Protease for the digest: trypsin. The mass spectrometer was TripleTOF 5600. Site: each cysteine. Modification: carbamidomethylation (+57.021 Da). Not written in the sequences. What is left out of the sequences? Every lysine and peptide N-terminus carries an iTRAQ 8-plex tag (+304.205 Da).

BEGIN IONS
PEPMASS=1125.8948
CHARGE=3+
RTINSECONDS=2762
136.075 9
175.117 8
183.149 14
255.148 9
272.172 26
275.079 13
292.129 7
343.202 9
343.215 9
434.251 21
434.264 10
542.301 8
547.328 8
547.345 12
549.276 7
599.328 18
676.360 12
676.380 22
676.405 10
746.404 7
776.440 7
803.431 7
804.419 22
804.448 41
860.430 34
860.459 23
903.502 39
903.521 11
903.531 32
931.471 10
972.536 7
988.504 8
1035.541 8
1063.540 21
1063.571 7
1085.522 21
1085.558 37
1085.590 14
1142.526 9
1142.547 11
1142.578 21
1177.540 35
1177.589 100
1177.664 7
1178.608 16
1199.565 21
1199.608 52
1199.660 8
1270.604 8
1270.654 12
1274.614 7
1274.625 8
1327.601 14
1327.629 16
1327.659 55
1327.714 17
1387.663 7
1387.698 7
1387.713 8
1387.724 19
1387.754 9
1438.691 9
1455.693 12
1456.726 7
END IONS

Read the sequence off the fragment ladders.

The precursor, m/z 1125.8948 with charge state 3+, has neutral mass 3374.663 Da.

y ladder as read from the C-terminus, with water plus a proton (19.018) as the base:
y1 175.117: +156.099 = R
y2 272.172: +97.055 = P
y3 343.215: +71.043 = A
y5 542.301: +199.086 = tentatively A + Q, order unknown
y6 599.328: +57.027 = G
y7 746.404: +147.076 = F
y8 803.431: +57.027 = G
y? 931.471: +128.040 = tentatively Q, or A + G, order unknown
y? 988.504: +57.033 = G
y? 1085.558: +97.054 = P
y? 1142.578: +57.020 = G
y? 1199.608: +57.030 = G
y? 1270.654: +71.046 = A
y? 1327.659: +57.005 = G
Taking the last y ion from MH+ leaves 2048.01 = residues left unassigned

b ions, from the N-terminus, starting at a proton (1.007):
b1 434.251: +433.244 = E with the terminal +304.21
b2 547.345: +113.094 = L/I
b3 676.380: +129.035 = E
b4 804.448: +128.068 = Q
b5 903.502: +99.054 = V
b6 1063.540: +160.038 = C(+57.02)
b7 1177.589: +114.049 = N
b8 1274.625: +97.036 = P
b9 1387.724: +113.099 = L/I

The complement of y 1327.659 lies 661.29 from b 1387.724: residues left unassigned

Together the steps give ELEQVCNPL{661.29}GAGGPG{128.040}GFG{199.086}APR, with each open stretch written as its mass. I and L are not distinguished.

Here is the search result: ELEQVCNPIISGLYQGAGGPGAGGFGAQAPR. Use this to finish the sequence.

ISGLYQ weighs 661.344, for the gap of 661.29.
AG weighs 128.059, for the gap of 128.040.
AQ weighs 199.096, for the gap of 199.086.
Total: 3374.698 Da calculated, 3374.663 Da from the precursor.

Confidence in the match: firm
Matched peaks: 175.12 y(1); 272.17 y(2); 343.22 y(3); 542.30 y(5); 599.33 y(6); 746.40 y(7); 803.43 y(8); 860.43 y(9); 931.47 y(10); 988.50 y(11); 1085.56 y(12); 1142.58 y(13); 1199.61 y(14); 1270.65 y(15); 1327.66 y(16); 1455.69 y(17); 434.25 b(1); 547.35 b(2); 676.38 b(3); 804.45 b(4); 903.50 b(5); 1063.54 b(6); 1177.59 b(7); 1274.63 b(8); 1387.72 b(9); 255.15 y(2)-NH3; 1438.69 y(17)-NH3; 1035.54 a(6); 292.13 int(YQ); 136.08 immonium Y